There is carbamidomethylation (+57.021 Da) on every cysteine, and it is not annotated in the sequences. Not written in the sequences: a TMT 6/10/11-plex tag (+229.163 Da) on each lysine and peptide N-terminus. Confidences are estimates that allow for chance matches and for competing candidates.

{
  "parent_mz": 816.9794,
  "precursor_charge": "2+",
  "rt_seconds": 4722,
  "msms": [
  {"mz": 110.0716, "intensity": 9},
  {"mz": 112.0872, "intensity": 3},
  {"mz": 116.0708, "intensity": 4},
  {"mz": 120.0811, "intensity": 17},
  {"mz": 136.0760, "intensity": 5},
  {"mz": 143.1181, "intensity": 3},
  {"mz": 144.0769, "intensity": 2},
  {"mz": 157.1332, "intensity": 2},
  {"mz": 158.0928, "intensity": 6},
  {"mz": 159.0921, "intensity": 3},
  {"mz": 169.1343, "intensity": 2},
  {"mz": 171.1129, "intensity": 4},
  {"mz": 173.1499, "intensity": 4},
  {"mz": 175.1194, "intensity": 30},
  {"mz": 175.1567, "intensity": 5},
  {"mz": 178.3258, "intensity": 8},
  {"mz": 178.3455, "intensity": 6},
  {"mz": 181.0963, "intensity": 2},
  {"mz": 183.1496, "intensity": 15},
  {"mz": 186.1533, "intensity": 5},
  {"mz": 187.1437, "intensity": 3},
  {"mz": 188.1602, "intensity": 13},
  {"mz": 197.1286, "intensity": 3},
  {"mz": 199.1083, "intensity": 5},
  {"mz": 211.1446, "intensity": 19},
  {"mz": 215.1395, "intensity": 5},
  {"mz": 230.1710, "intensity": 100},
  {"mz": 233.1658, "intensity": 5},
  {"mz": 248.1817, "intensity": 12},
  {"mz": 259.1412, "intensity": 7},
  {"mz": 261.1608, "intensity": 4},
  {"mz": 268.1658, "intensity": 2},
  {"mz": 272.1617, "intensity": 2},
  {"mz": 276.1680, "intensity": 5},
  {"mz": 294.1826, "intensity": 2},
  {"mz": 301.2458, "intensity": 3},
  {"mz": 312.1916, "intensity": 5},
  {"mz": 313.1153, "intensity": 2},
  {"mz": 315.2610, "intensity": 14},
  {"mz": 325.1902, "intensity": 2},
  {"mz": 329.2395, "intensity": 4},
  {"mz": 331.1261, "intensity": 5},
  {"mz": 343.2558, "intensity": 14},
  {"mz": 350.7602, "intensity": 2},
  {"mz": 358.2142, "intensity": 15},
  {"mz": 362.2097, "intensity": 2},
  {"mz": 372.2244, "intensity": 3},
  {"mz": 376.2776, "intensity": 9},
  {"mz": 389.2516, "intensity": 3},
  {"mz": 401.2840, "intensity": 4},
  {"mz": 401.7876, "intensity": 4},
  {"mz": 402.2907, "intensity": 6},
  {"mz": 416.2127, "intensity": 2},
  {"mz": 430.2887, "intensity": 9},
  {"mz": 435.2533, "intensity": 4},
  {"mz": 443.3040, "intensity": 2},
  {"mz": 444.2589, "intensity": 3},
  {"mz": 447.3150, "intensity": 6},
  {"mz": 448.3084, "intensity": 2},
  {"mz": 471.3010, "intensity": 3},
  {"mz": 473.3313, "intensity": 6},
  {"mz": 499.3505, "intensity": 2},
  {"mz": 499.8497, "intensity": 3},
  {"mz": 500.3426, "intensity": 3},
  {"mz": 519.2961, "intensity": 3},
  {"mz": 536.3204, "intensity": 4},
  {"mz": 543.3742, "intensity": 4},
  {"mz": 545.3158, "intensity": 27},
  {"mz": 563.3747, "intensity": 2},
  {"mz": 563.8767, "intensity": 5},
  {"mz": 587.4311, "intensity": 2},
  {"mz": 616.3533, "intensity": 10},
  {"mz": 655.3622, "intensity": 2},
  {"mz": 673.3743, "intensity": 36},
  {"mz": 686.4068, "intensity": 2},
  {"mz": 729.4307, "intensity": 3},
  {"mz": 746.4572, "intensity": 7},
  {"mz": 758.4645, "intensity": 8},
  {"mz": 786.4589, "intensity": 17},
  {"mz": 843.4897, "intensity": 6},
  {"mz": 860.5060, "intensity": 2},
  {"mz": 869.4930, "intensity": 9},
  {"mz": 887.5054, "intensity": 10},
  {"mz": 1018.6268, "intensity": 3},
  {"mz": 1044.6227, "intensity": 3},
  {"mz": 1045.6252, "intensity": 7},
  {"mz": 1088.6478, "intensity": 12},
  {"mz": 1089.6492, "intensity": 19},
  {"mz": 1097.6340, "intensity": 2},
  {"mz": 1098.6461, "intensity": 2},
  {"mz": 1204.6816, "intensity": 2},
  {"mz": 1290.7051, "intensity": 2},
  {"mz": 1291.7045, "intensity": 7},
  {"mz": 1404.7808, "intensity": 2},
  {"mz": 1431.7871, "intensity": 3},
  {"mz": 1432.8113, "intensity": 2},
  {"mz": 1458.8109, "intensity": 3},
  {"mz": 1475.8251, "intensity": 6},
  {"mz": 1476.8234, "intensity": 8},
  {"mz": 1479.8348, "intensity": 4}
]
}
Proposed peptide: LSDAGITPLFLTR (99%)
Calculated mass: 1631.9449 Da | Precursor error: -0.4 ppm | Explained intensity: 57% | Residues whose order the peaks leave open: P8-L9
Marked peaks:
m/z 112.0872: imm(R-NH3)
m/z 120.0811: imm(F)
m/z 158.0928: y1-NH3
m/z 175.1194: y1
m/z 230.1710: cleaved tag
m/z 259.1412: y2-NH3
m/z 272.1617: int GIT
m/z 276.1680: y2
m/z 294.1826: int ITP-H2O
m/z 312.1916: int ITP
m/z 315.2610: a1
m/z 331.1261: int SDAG
m/z 343.2558: b1
m/z 358.2142: int PLF
m/z 362.2097: int FLT
m/z 372.2244: y3-NH3
m/z 389.2516: y3
m/z 402.2907: a2
m/z 430.2887: b2
m/z 471.3010: int PLFL
m/z 519.2961: y4-NH3
m/z 536.3204: y4
m/z 545.3158: b3
m/z 616.3533: b4
m/z 655.3622: b5-H2O
m/z 673.3743: b5
m/z 729.4307: y6-NH3
m/z 746.4572: y6
m/z 758.4645: a6
m/z 786.4589: b6
m/z 869.4930: b7-H2O
m/z 887.5054: b7
m/z 1088.6478: y10
m/z 1097.6340: b9
m/z 1098.6461: b9 13C
m/z 1290.7051: y12

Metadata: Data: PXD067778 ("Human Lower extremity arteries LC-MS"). The sample analysed here came from Homo sapiens. Sample details: material: lower extremity artery. Protein cleavage by trypsin. Precursors were fragmented using HCD; instrument: TripleTOF 5600.